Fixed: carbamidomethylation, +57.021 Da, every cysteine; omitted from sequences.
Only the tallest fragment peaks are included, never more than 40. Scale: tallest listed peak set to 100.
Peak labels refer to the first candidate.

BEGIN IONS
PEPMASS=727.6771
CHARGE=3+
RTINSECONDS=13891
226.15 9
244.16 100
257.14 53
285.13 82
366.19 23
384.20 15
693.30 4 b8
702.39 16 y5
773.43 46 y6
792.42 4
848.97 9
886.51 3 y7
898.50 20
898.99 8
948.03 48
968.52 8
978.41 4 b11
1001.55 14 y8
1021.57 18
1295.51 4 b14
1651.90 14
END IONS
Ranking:
- AN[+0.9840]SGHPGAPMGMADIAEVLWR, 80%
Neutral mass: 2180.009 Da

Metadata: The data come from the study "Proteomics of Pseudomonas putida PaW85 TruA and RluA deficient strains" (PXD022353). The biological material was derived from Pseudomonas putida KT2440. Conditions of this sample: strain: PaW85 (KT2440 isogenic); material: whole cells; genotype: wild type; medium: M9 glucose + casamino acids; time: mid-log phase. Cleaved with trypsin. Instrument: LTQ Orbitrap XL.